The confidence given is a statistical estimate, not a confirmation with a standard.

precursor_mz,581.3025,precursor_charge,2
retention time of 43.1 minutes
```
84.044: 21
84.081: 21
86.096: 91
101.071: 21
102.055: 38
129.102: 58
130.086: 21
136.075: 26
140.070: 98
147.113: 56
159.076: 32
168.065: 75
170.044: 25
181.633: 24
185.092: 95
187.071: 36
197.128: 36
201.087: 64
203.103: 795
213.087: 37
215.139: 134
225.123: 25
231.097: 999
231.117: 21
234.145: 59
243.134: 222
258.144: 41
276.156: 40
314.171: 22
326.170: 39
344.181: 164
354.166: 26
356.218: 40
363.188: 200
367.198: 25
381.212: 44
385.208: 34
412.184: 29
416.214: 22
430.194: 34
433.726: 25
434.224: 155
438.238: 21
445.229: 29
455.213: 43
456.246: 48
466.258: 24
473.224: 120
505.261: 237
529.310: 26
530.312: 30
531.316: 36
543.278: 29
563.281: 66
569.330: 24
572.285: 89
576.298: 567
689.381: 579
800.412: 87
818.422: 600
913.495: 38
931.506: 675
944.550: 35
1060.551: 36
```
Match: TELEIAAASEK, very high, 99%
Mods: none
Chemical formula: C49H84N12O20
Precursor mass error: -1.8 ppm
Bonds covered: 10 of 10
Marked peaks:
84.044  immonium E-H2O
84.081  immonium K-NH3
86.096  immonium L/I
102.055  immonium E
129.102  y1-H2O+
130.086  y1-NH3+
147.113  y1+
159.076  int(AS)
203.103  a2+
213.087  b2-H2O+
215.139  int(EL-CO)
225.123  int(EL-H2O)
231.097  b2+
243.134  int(EL)
258.144  y2-H2O+
276.156  y2+
314.171  int(EIA)
326.170  b3-H2O+
344.181  b3+
356.218  int(LEI)
363.188  y3+
385.208  int(EIAA)
416.214  y4-H2O+
434.224  y4+
445.229  a4+
455.213  b4-H2O+
466.258  y9++
473.224  b4+
505.261  y5+
576.298  y6+
689.381  y7+
800.412  y8-H2O+
818.422  y8+
913.495  y9-H2O+
931.506  y9+
1060.551  y10+

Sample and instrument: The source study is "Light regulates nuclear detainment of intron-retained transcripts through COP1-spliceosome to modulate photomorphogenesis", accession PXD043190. Sample species: Arabidopsis thaliana. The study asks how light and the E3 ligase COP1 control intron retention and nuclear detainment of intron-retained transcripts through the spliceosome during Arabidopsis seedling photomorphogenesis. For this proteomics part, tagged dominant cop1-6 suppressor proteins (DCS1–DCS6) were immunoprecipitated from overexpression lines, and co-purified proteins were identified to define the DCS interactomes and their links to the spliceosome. Sample details: genotype: DCS3 overexpression (HA tag); treatment: immunoprecipitation bait DCS3 (HA tag). Proteins were subjected to digestion with trypsin. Instrument = Orbitrap Fusion; fragmentation = HCD.